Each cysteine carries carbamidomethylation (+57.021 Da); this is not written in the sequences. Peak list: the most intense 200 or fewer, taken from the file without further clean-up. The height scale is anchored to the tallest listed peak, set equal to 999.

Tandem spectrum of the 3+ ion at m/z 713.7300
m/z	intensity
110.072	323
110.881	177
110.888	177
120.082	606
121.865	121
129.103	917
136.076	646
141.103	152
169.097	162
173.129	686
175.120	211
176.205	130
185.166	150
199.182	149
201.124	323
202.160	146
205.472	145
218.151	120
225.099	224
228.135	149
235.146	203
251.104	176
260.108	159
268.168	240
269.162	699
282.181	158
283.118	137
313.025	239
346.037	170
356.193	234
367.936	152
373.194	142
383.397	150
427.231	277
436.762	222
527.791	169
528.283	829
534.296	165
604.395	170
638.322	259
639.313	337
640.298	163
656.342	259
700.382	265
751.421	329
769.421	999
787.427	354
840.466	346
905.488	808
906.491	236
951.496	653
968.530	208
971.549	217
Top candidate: LSKEETVLATVQALQTASHL (99%)
Chemical formula: C93H159N25O32
Monoisotopic mass: 2138.1583 Da
Precursor error: +4.6 ppm
Explained intensity: 51%
Species: Homo sapiens
Neutral mass: 2138.168 Da
Residues the ladder does not order: L1-S2, K3-V7, L8-A9, H19-L20
Peak labels:
769.421: y7
528.283: y5
269.162: y2
173.129: a2
951.496: y9-NH3
787.427: b7
840.466: y8
639.313: y6-NH3
751.421: y7-H2O
110.072: Imm-H
201.124: b2
427.231: y4
638.322: y6-H2O
656.342: y6
356.193: y3
225.099: internal SH
971.549: b9
968.530: y9
527.791: b10-H2O++
534.296: y10++
228.135: internal VQ

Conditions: Biological source: Homo sapiens. How were the ions fragmented? By HCD.